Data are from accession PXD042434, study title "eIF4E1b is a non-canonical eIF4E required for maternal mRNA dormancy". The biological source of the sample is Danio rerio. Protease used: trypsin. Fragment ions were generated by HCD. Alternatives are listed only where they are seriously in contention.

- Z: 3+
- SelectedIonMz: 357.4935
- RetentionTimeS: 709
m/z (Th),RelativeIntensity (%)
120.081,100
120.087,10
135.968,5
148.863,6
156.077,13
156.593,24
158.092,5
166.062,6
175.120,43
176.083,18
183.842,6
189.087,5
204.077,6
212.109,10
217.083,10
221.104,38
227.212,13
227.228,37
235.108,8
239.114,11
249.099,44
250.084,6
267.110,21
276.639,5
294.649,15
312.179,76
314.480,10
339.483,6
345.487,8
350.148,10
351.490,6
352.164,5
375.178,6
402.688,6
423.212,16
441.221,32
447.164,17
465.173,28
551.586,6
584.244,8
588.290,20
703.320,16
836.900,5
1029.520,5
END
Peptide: EHTDFEHR (confidence 0.99)
Calculated monoisotopic mass: 1069.4577 Da; Bond coverage: 7 of 7; Taxon: Danio rerio; Order not shown by the fragments: none
Peak assignments:
- 175.120: y1
- 312.179: y2
- 156.593: y2^2
- 441.221: y3
- 588.290: y4
- 294.649: y4^2
- 703.320: y5
- 352.164: y5^2
- 402.688: y6^2
- 314.480: y7^3
- 267.110: b2
- 158.092: y1-17
- 423.212: y3-18
- 212.109: y3-18^2
- 249.099: b2-18
- 350.148: b3-18
- 465.173: b4-18
- 239.114: a2
- 351.490: precursor-18^3
- 189.087: internal-TD-28
- 217.083: internal-TD
- 120.081: immonium F